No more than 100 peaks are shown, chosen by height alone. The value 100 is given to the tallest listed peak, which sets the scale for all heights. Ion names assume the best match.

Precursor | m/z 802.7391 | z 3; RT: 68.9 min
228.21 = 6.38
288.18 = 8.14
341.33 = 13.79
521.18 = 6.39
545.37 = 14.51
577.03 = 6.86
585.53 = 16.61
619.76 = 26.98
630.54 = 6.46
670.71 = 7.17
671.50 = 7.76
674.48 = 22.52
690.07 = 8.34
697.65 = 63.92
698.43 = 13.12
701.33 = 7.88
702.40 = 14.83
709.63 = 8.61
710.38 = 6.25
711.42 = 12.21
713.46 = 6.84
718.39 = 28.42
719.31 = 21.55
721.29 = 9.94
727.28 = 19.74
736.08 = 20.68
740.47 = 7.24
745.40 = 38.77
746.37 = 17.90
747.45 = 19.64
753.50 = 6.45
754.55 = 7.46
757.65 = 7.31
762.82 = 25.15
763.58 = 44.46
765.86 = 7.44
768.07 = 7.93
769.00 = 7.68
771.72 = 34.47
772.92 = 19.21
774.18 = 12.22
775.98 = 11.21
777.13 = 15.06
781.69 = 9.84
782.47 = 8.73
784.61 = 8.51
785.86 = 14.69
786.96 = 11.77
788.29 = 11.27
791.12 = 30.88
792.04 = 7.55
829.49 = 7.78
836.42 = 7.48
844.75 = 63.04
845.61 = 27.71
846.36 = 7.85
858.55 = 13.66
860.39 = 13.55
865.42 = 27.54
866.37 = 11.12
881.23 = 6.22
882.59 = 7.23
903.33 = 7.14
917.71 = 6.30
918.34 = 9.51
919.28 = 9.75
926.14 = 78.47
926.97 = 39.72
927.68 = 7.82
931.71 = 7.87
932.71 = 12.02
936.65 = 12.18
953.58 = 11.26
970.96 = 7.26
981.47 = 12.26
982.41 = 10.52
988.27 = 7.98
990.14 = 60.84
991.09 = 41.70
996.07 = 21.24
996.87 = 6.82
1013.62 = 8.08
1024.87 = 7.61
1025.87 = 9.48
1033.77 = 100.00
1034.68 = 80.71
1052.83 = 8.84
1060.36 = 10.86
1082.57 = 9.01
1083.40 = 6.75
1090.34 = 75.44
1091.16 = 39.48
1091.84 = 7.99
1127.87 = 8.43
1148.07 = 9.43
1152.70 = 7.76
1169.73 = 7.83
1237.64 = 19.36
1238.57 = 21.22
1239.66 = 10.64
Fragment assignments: y7 = 718.39, y8 = 865.42, y12 = 1237.64, y12++ = 619.76, y13++ = 697.65, y16++ = 926.14, y17++ = 990.14, y18++ = 1033.77, y19++ = 1090.34, b2 = 228.21, b3 = 341.33, b7 = 882.59, b8 = 1013.62, b9 = 1169.73, b9++ = 585.53, b12++ = 736.08, b13++ = 771.72, b18++ = 1025.87, b6-NH3 = 702.40, y15++ or b14++ = 844.75, y9 or b17-H2O++ = 936.65, y8 isotope = 866.37
Sequences that fit:
1. LNLSQYYMRPGFAFGGSC[Carbamidomethyl]LPK - confident
Mods: carbamidomethylation on C18
Molecular formula: C110H164N28O29S2
Monoisotopic mass: 2405.1660 Da
Share of listed intensity explained: 39%
Cleavages seen: 11 of 20
Neutral mass: 2405.195 Da
Residues the ladder does not order: L1-N2, P10-F12, G15-C18, L19-K21

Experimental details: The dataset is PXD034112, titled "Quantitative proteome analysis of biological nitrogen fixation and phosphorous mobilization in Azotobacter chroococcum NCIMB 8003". The sample: organism: Azotobacter chroococcum; strain: NCIMB 8003; material: cells. Digested with trypsin. Data were collected with CID fragmentation on Orbitrap Fusion. Low-resolution MS/MS; allow 0.5 m/z on fragment masses.